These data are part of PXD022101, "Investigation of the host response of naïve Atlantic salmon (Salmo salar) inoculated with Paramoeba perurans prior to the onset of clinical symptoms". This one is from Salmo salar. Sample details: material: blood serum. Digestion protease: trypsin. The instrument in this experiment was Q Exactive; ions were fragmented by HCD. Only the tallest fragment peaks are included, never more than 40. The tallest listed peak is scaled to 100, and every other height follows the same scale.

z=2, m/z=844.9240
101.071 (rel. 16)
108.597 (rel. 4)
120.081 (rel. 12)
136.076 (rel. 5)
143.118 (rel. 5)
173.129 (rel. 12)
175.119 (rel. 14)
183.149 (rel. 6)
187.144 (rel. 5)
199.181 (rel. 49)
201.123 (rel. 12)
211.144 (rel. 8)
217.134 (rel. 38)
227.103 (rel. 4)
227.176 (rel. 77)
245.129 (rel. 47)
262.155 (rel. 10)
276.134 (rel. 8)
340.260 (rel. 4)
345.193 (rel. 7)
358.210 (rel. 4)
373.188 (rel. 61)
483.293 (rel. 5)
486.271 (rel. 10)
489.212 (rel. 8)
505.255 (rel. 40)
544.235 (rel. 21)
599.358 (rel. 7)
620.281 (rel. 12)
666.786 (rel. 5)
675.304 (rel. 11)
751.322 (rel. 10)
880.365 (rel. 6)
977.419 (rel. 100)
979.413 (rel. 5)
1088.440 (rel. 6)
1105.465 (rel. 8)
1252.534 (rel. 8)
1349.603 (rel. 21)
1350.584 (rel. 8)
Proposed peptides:
- LLLPFQPEMDGC(cam)IR, probability 99%
Theoretical neutral mass: 1687.8426 Da | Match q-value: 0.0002 | Observed mass: 1687.833 Da | Residues the ladder does not order: G11-I13
What each peak is:
101.071 (rel. 16) [Imm-Q]
108.597 (rel. 4) [unknown]
120.081 (rel. 12) [Imm-F]
136.076 (rel. 5) [unknown]
143.118 (rel. 5) [unknown]
173.129 (rel. 12) [unknown]
175.119 (rel. 14) [y1]
183.149 (rel. 6) [int(LP-28)]
187.144 (rel. 5) [unknown]
199.181 (rel. 49) [a2]
201.123 (rel. 12) [unknown]
211.144 (rel. 8) [int(LP)]
217.134 (rel. 38) [int(PF-28)]
227.103 (rel. 4) [int(PE)]
227.176 (rel. 77) [b2]
245.129 (rel. 47) [int(PF)]
262.155 (rel. 10) [unknown]
276.134 (rel. 8) [int(FQ)]
340.260 (rel. 4) [b3]
345.193 (rel. 7) [unknown]
358.210 (rel. 4) [int(LPF)]
373.188 (rel. 61) [int(PFQ)]
483.293 (rel. 5) [unknown]
486.271 (rel. 10) [int(LPFQ)]
489.212 (rel. 8) [y8^2]
505.255 (rel. 40) [y4]
544.235 (rel. 21) [y9-18^2]
599.358 (rel. 7) [unknown]
620.281 (rel. 12) [y5]
666.786 (rel. 5) [y11-17^2]
675.304 (rel. 11) [y11^2]
751.322 (rel. 10) [y6]
880.365 (rel. 6) [y7]
977.419 (rel. 100) [y8]
979.413 (rel. 5) [unknown]
1088.440 (rel. 6) [y9-17]
1105.465 (rel. 8) [y9]
1252.534 (rel. 8) [y10]
1349.603 (rel. 21) [y11]
1350.584 (rel. 8) [unknown]